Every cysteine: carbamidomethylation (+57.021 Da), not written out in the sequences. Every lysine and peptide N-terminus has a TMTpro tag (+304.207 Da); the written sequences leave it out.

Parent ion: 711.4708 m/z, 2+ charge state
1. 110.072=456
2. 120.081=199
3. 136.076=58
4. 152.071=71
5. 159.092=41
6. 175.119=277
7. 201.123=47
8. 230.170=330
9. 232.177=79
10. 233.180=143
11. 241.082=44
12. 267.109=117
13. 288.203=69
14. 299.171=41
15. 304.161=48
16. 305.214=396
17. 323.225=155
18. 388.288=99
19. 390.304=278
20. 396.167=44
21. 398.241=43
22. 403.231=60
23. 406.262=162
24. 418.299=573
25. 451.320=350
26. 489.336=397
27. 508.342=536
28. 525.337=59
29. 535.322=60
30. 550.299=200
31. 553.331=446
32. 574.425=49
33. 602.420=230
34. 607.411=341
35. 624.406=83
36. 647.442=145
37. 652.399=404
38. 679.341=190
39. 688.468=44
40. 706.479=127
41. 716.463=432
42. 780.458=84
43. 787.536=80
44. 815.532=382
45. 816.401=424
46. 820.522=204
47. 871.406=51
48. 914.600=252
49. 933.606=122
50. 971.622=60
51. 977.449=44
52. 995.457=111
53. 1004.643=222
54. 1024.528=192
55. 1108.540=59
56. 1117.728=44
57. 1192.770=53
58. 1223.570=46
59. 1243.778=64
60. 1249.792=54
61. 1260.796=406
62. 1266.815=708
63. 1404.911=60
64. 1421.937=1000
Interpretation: IALNVVGK (confidence 0.99)
Chemical formula: C53[13C]14H118N12[15N]4O16
Theoretical neutral mass: 1420.9263 Da
Error: +0.5 ppm
Intensity explained: 49%
Bonds covered: 7 of 7
Order taken from the database: none
Marked peaks: y1 (451.320), y2 (508.342), y3 (607.411), y4 (706.479), y5 (820.522), y6 (933.606), y7 (1004.643), b1 (418.299), b2 (489.336), b3 (602.420), b4 (716.463), b5 (815.532), b6 (914.600), b7 (971.622), y4-H2O (688.468), a1 (390.304), a3 (574.425), a5 (787.536), precursor (1421.937), ALN internal (299.171), ALNV internal (398.241), cleaved tag (305.214)

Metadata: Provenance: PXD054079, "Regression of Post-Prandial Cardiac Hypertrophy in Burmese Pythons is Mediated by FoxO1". Material from Python bivittatus was analysed. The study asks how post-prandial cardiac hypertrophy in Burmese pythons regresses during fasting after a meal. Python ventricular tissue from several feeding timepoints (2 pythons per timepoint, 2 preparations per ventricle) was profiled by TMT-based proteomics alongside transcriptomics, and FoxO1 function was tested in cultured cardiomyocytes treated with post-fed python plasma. The sample: material: heart ventricle tissue; mixed: pooled feeding timepoints (TMT multiplex). The proteins underwent trypsin digestion. Acquired on Q Exactive HF-X. Multiply charged fragments may be listed at their singly charged m/z, since the data were charge-deconvoluted.